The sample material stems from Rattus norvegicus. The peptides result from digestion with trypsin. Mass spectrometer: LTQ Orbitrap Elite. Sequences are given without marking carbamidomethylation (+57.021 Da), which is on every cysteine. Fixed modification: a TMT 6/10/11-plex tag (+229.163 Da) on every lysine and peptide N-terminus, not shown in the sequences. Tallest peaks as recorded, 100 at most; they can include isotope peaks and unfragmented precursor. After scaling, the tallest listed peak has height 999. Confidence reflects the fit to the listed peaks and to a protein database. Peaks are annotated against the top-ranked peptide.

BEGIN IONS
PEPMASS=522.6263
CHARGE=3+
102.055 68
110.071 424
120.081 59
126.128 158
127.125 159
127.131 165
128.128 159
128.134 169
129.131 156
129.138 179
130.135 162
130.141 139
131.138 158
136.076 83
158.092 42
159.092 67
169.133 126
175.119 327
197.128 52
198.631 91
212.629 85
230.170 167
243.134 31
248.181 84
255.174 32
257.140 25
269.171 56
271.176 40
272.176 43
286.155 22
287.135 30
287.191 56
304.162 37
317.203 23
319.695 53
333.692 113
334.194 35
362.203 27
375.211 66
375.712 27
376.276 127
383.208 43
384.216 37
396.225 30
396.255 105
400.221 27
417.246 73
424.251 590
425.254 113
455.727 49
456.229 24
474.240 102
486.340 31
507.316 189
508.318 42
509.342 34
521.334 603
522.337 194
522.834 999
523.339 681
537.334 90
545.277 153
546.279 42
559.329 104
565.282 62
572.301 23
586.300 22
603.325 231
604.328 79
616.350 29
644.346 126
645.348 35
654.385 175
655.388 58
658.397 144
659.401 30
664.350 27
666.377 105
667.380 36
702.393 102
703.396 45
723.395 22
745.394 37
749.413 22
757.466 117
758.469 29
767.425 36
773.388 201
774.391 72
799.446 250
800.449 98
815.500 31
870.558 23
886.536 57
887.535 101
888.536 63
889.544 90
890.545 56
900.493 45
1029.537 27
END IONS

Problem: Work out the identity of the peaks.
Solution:
- y1 +R, 175.119
- y2 +E, 304.162
- y3 +I, 417.246
- y4 +W, 603.325
- y5 +V, 702.393
- y6 +P, 799.446
- y7 +T, 900.493
- y8 +E, 1029.537
- b1 +G, 287.191
- b2 +H, 424.251
- b2^2, 212.629
- b3 +L, 537.334
- b3^2, 269.171
- b4 +E, 666.377
- b4^2, 333.692
- b5 +T, 767.425
- y1-NH3, 158.092
- y2-H2O, 286.155
- y2-NH3, 287.135
- y4-NH3, 586.300
- b5-H2O, 749.413
- b5-H2O^2, 375.211
- a2, 396.255
- a3, 509.342
- internal PV-CO, 169.133
- internal PV, 197.128
- internal LE, 243.134
- internal PVW, 383.208
- imm(E), 102.055
- imm(H), 110.071
- imm(W), 159.092
- cleaved tag, 230.170
- reporter ion, 126.128
- reporter ion, 127.125
- reporter ion, 127.131
- reporter ion, 128.128
- reporter ion, 128.134
- reporter ion, 129.131
- reporter ion, 129.138
- reporter ion, 130.135
- reporter ion, 130.141
- reporter ion, 131.138
- b4^2 13C, 334.194
- b5-H2O^2 13C, 375.712
- b2 13C, 425.254
- y4 13C, 604.328
- b4 13C, 667.380
- y5 13C, 703.396
- y6 13C, 800.449

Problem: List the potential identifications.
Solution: GHLETPVWIER
Probability: 0.99